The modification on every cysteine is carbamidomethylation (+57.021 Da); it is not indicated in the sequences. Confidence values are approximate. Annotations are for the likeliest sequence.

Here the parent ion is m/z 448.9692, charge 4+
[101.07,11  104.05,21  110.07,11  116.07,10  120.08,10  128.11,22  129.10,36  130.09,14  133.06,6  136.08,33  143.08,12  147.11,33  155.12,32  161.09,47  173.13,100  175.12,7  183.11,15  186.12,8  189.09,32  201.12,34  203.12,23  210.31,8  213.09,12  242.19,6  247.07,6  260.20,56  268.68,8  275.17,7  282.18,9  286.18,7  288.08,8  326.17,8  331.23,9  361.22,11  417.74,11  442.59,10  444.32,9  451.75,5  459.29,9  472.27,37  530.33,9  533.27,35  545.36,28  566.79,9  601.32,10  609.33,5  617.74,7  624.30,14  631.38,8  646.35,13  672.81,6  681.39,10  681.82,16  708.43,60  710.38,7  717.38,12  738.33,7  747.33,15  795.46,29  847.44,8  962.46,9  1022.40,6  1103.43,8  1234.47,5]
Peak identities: 104.05: Imm-M | 110.07: Imm-H | 129.10: y1-H2O | 130.09: y1-NH3 | 147.11: y1 | 173.13: a2 | 183.11: b2-H2O | 201.12: b2 | 242.19: y2-H2O | 260.20: y2 | 282.18: b3-H2O | 288.08: internal DDG | 326.17: internal PDL | 472.27: y4 | 566.79: y10++ | 609.33: y5 | 624.30: y11++ | 672.81: y12-H2O++ | 681.82: y12++ | 710.38: y6 | 738.33: y13-H2O++ | 747.33: y13++ | 847.44: y7 | 962.46: y8
Candidate sequences: {"VTVMDDGLDHTHPDLK": 0.99}
Modified residues: none
Explained intensity: 44%
Bonds covered: 12 of 15
Protein match: PC3-like endoprotease variant B (LOC116304938, A0A6P8ITN1)
Protein positions: 176-191
Observed mass: 1791.848 Da
Order taken from the database: V1-T2, G7-L8, P13-D14

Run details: Organism: Actinia fragacea. The sample: extract: SDT buffer protein extract, trypsin digest. The digest was prepared with trypsin. The measurements were made on Q Exactive HF.